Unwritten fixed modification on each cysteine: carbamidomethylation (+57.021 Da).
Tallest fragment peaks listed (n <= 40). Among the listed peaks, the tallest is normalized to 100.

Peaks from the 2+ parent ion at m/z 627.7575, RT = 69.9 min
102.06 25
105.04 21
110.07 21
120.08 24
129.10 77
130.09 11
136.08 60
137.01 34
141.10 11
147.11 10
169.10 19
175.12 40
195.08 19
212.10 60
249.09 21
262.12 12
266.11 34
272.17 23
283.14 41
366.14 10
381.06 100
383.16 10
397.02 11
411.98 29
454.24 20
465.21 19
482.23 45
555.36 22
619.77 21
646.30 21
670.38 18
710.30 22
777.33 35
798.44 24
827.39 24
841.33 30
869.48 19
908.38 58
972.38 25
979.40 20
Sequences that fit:
* NPAMMQEM(ox)MR (tentative, 55%)
* NPAMMQEMM(ox)R (tentative, 40%)
The site of the modification is ambiguous.
Assignments (top candidate):
102.06: imm(E)
175.12: y1
195.08: b2-NH3
212.10: b2
266.11: b3-NH3
283.14: b3
646.30: y5-CH4SO
710.30: y5
777.33: y6-CH4SO
841.33: y6
908.38: y7-CH4SO
972.38: y7

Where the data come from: Organisms in this study: Macaca mulatta and Rattus norvegicus. Heat-stable (boiled, high salt, beta-mercaptoethanol) brain lysate; DTT or TCEP reduction, iodoacetamide alkylation, trypsin digestion, C18 desalting; total or TiO2-enriched phosphopeptides; nanoAcquity C18 140 min gradient, Q Exactive Plus, top-20 DDA HCD. Experimental condition: material: dorsolateral prefrontal cortex; time: 25.3 years of age; age group: aged; extract: heat-stable fraction, total lysate (unenriched). Protease: trypsin.